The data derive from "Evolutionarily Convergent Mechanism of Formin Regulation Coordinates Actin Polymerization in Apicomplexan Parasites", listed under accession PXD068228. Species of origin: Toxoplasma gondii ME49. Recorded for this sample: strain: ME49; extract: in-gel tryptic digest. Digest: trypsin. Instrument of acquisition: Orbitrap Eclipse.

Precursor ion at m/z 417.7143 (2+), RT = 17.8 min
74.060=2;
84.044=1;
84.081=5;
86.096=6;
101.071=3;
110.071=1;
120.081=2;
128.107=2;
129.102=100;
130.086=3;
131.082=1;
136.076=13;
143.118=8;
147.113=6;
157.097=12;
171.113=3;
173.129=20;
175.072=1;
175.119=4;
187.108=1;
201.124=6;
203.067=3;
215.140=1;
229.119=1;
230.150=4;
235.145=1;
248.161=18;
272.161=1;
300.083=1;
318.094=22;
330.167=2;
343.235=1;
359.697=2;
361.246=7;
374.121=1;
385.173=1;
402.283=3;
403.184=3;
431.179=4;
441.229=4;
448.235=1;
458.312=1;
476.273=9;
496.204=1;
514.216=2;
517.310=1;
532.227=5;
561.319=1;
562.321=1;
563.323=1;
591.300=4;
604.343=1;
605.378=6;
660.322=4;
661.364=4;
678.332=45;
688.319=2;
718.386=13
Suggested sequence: GVSDDLTK (99%)
PTMs: none
Monoisotopic mass: 833.4131 Da
Error: +1.2 ppm
Source protein: Hexose transporter 1 (GT1, Q8MUM2)
Position in protein: 556-563
Organism: Toxoplasma gondii
Peak identities: a2 at 129.10, y6 at 678.33, internal SDD at 318.09, y2 at 248.16, b2 at 157.10, y4 at 476.27, y3 at 361.25, y1 at 147.11, immonium L/I at 86.10, immonium K-NH3 at 84.08, y2-H2O at 230.15, y5 at 591.30, internal SDDL at 431.18, y6-H2O at 660.32, internal SD at 203.07, y1-NH3 at 130.09, internal DLT at 330.17, immonium T at 74.06, b7 at 688.32, internal VS at 187.11, internal DL at 229.12, internal LT at 215.14, y3-H2O at 343.24, internal SDD-H2O at 300.08, internal SD-CO at 175.07
Another precursor seems to contribute: TVAVYGGSDVKR (3+, m/z 417.89): y1 at 175.12, b2 at 201.12, b3 at 272.16, y3 at 402.28, y4 at 517.31, y5 at 604.34, y6 at 661.36, y7 at 718.39